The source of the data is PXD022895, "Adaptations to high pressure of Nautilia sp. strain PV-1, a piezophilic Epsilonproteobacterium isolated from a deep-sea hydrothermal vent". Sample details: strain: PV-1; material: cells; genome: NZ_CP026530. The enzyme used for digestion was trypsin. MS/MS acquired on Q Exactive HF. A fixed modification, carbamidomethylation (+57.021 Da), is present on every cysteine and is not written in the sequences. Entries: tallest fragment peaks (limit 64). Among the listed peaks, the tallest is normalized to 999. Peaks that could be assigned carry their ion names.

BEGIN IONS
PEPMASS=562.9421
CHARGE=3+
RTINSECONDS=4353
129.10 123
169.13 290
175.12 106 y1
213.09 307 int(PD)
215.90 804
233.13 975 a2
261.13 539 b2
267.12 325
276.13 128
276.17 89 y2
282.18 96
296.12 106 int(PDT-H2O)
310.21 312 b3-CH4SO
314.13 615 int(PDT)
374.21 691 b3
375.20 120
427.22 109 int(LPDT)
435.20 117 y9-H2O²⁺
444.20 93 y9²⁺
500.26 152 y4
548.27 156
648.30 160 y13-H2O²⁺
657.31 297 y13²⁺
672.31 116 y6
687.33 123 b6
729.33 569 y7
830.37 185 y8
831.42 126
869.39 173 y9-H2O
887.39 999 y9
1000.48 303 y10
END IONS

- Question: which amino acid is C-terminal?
  That is arginine (R).

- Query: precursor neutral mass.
  1685.804 Da, obtained as 3 × (m/z − 1.00728).

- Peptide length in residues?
  16 residues.

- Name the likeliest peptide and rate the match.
  * M(ox)ILPDTLGTGGDSHTR (prob. 0.99)

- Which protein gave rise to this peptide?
  Aconitate hydratase B (acnB, B9L6J0, Nautilia profundicola), residues 480 to 495.

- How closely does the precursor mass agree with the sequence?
  Taking 562.9420 as the calculated m/z, the error equals +0.1 ppm.

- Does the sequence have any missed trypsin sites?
  Missed cleavages: none.

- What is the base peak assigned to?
  The ion observed at m/z 887.39 is y9. It represents the last 9 residues (GTGGDSHTR), charge 1+.